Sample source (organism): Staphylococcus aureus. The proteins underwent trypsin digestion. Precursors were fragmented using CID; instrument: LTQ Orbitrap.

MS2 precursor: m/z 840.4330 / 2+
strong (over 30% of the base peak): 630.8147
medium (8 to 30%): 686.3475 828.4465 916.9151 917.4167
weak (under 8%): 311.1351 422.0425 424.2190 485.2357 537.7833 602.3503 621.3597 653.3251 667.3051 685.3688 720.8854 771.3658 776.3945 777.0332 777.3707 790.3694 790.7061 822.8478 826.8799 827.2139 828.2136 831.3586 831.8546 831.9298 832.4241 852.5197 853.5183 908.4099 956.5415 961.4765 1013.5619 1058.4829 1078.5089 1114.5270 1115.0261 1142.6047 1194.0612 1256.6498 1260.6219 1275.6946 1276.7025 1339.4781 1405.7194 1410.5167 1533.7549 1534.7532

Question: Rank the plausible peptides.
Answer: [-17.0265]-QQALNEGKPENIVEK, probability 0.99

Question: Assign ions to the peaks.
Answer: 311.1351 (b3), 424.2190 (b4), 602.3503 (y5), 653.3251 (b12++), 667.3051 (b6), 685.3688 (y12++), 720.8854 (y13++), 828.4465 (y7), 956.5415 (y8), 1013.5619 (y9), 1078.5089 (b10), 1142.6047 (y10), 1256.6498 (y11), 1533.7549 (b14), 1534.7532 (b14 13C)

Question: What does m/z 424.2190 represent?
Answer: The m/z 424.2190 peak is b4, meaning the first 4 residues (QQAL), charge 1+.